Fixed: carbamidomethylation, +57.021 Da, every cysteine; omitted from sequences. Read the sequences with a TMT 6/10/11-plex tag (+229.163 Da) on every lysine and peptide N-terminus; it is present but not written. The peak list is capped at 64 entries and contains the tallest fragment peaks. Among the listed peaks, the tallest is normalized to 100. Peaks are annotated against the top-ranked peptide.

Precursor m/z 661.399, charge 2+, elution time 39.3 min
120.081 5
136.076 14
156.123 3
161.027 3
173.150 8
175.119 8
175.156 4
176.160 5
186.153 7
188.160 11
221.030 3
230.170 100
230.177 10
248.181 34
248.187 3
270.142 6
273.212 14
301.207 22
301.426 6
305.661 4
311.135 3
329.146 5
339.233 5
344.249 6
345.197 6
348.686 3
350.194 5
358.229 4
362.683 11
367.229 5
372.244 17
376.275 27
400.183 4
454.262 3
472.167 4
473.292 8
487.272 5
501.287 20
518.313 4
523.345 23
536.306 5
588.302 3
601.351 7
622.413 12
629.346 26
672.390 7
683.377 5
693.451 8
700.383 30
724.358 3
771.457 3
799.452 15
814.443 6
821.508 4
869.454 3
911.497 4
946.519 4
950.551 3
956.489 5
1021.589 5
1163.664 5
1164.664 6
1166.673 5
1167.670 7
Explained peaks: 120.081 is Imm-F, 230.170 is tag ion, 273.212 is a1, 301.207 is b1, 311.135 is internal AEQ-18, 329.146 is internal AEQ, 344.249 is a2, 372.244 is b2, 376.275 is y1, 400.183 is internal AEQA, 473.292 is a3, 501.287 is b3, 523.345 is y2, 601.351 is a4, 622.413 is y3, 629.346 is b4, 672.390 is a5, 693.451 is y4, 700.383 is b5, 771.457 is a6, 799.452 is b6, 821.508 is y5, 946.519 is b7, 950.551 is y6, 1021.589 is y7
Leading candidate: AAEQAVFK (confident)
Modified residues: only the fixed ones | Calculated monoisotopic mass: 1320.7807 Da | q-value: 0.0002 | Species: Mus musculus | Measured neutral mass: 1320.783 Da

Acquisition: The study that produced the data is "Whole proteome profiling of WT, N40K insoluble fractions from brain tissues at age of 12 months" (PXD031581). organism=Mus musculus. Proteins were subjected to digestion with trypsin. Spectra were recorded on Q Exactive HF using HCD fragmentation.